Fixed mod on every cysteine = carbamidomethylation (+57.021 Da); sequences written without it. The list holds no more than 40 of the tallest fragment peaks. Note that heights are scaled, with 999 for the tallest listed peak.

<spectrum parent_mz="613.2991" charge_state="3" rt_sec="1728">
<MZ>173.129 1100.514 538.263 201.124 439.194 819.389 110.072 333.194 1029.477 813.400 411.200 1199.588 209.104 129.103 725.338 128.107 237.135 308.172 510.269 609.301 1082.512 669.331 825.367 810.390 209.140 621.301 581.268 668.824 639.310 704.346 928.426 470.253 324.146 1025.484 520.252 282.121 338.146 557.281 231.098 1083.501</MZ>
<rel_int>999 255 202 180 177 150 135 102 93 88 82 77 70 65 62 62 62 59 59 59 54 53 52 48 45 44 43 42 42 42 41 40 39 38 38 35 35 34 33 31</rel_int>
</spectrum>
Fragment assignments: imm H = 110.072 | y1-H2O = 129.103 | a2 = 173.129 | b2 = 201.124 | internal AH = 209.104 | internal HV-CO = 209.140 | internal TE = 231.098 | internal HV = 237.135 | internal GSH = 282.121 | internal AHV = 308.172 | internal HW = 324.146 | y2 = 333.194 | internal EAH = 338.146 | internal TEAH = 439.194 | y3 = 470.253 | y4 = 557.281 | b6-H2O = 621.301 | b6 = 639.310 | y12++ = 668.824 | y12++ M+1 = 669.331 | y13++ = 704.346 | y6-NH3 = 725.338 | y15-H2O++ = 810.390 | y7 = 813.400 | y15++ = 819.389 | y8 = 928.426 | b10 = 1025.484 | y9 = 1029.477 | y10-H2O = 1082.512 | y10-NH3 = 1083.501 | y10 = 1100.514 | y11 = 1199.588
Match: TVTEAHVATN[Deamidated]AQGSHWK
Est. probability: 98%
Intensity explained: 85% | Backbone bonds with an ion: 11 of 16 | Precursor neutral mass: 1836.875 Da | Order taken from the database: T1-V2, T3-E4, A11-G13, W16-K17

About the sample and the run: Taxon: Homo sapiens. The protease used was trypsin. Fragmentation: HCD.